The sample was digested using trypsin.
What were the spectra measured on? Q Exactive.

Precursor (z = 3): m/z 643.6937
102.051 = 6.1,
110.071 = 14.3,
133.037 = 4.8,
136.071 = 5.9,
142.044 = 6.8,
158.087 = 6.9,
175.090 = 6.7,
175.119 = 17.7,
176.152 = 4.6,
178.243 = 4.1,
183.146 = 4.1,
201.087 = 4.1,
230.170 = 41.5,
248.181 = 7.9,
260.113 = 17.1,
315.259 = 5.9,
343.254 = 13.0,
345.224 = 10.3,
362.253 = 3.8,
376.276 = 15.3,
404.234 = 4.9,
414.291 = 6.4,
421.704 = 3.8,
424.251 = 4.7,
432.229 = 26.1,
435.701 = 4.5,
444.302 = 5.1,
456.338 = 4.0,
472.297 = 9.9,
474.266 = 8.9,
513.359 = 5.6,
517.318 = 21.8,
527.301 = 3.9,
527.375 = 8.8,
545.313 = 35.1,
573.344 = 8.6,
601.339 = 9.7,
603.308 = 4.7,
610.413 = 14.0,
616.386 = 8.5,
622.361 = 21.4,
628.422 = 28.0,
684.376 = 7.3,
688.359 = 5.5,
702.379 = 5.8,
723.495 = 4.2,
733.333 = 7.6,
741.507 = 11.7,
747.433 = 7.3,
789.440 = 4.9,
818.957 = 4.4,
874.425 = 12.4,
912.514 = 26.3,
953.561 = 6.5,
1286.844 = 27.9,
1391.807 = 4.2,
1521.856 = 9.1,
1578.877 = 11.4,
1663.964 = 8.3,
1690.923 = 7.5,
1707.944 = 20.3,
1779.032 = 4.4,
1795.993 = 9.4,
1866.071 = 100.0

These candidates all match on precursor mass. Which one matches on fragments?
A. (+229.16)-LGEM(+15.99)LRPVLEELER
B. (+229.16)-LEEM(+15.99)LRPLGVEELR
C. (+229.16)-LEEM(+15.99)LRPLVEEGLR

Choose C, (+229.16)-LEEM(+15.99)LRPLVEEGLR.

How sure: 0.99
Peak annotations: 175.119 is y_1 | 230.170 is whole tag | 315.259 is a_1 | 343.254 is b_1 | 345.224 is y_3 | 444.302 is a_2 | 472.297 is b_2 | 474.266 is y_4 | 573.344 is a_3 | 601.339 is b_3 | 603.308 is y_5 | 622.361 is prec-CH4SO^3 | 684.376 is b_4-CH4SO | 702.379 is y_6 | 912.514 is y_8 | 953.561 is b_6-CH4SO | 1391.807 is b_10-CH4SO